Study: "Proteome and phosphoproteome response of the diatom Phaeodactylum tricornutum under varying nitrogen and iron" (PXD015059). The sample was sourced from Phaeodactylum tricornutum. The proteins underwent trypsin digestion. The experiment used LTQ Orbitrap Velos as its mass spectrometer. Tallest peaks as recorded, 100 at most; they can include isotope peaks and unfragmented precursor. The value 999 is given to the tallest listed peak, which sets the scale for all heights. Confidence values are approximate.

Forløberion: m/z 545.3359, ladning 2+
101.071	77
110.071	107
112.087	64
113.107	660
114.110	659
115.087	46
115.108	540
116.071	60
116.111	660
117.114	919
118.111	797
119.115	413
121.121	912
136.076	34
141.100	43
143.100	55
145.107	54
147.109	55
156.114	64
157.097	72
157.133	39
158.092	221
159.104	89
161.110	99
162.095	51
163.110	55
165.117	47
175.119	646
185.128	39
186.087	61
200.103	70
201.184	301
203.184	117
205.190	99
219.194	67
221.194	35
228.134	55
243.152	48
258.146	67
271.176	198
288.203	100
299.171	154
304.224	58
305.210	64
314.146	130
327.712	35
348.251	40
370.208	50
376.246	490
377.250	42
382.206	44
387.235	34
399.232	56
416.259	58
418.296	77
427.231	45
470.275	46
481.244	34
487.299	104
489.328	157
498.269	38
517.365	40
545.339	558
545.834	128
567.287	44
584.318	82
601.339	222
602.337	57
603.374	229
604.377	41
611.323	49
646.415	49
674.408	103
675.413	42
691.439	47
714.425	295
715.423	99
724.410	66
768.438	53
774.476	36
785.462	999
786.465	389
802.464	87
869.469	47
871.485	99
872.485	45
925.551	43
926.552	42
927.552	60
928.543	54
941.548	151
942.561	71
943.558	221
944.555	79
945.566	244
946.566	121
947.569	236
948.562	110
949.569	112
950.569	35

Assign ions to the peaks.
mz,ion
117.114,tag reporter
121.121,tag reporter
118.111,tag reporter
113.107,tag reporter
116.111,tag reporter
114.110,tag reporter
175.119,y1
545.339,p++
115.108,tag reporter
376.246,b1
119.115,tag reporter
714.425,y6
603.374,b3
601.339,y5
158.092,y1-NH3
271.176,y2-NH3
489.328,b2
299.171,INA internal
314.146,NAQ internal
487.299,y4
674.408,b4
288.203,y2
715.423,y6 isotope
802.464,b5
584.318,y5-NH3
101.071,imm(Q)
112.087,imm(R-NH3)
305.210,whole tag
416.259,y3
602.337,y5 isotope
399.232,y3-NH3
646.415,a4
470.275,y4-NH3
427.231,INAQ internal
675.413,b4 isotope
377.250,b1 isotope
604.377,b3 isotope
348.251,a1
774.476,a5

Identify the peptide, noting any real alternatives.
[+304.2054]-AINAQLR (0.99)